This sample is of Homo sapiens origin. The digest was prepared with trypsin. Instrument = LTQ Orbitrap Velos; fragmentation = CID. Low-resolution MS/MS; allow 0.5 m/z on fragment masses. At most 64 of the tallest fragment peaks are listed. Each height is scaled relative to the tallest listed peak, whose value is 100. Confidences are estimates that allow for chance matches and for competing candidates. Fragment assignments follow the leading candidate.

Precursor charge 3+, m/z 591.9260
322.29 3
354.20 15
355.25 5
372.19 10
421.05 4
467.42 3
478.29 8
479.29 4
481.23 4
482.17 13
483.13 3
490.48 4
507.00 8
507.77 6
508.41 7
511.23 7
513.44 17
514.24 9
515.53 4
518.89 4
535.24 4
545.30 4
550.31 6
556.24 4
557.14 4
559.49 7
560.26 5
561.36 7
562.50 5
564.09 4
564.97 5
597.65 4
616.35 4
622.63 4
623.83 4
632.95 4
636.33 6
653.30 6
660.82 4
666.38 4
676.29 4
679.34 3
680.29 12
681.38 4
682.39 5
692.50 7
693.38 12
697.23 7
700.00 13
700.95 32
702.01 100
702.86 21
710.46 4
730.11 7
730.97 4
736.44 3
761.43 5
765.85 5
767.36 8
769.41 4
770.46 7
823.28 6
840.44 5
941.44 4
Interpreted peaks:
* 322.29 = y2
* 482.17 = y3
* 680.29 = y5
* 840.44 = y6
* 941.44 = y7
* 702.01 = y11^2
* 372.19 = b3
* 354.20 = b3-H2O
* 355.25 = b3-H2O+i
* 483.13 = y3+i
* 681.38 = y5+i
ID: AYHPGC[Carbamidomethyl]FTC[Carbamidomethyl]VVC[Carbamidomethyl]HR[Label:13C(6)15N(4)] [high, 99%]
Modifications: carbamidomethylation on C6, carbamidomethylation on C9, carbamidomethylation on C12 and a heavy SILAC label on R14; Elemental formula: C69[13C]6H110N20[15N]4O20S3; Precursor mass error: -0.6 ppm; Explained intensity: 34%; Organism: Homo sapiens; Neutral mass: 1772.756 Da; Stretches of unproven order: A1-H3, P4-F7, H13-R14